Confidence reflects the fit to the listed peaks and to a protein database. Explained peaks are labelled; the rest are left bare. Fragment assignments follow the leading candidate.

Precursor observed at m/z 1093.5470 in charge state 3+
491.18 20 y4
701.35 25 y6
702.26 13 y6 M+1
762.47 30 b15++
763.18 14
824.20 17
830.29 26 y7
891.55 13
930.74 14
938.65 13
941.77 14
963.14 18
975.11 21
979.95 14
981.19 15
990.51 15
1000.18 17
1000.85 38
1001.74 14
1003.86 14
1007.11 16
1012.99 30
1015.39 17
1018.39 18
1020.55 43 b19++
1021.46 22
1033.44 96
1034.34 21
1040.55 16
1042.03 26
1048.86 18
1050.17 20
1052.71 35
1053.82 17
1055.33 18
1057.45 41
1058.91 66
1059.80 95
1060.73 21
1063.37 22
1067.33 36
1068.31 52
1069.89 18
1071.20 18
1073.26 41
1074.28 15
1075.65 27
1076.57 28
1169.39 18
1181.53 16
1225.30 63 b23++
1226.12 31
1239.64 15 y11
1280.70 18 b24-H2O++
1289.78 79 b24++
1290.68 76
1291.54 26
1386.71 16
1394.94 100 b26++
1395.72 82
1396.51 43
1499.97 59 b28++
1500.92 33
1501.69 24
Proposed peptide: VLALYNQHNPGASASPC[Carbamidomethyl]C[Carbamidomethyl]VPQALEPLPIVY (low, 60%)
Neutral mass: 3277.619 Da

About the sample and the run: Proteolytic enzyme: trypsin. Fragmentation type: CID. Low-resolution MS/MS; allow 0.5 m/z on fragment masses.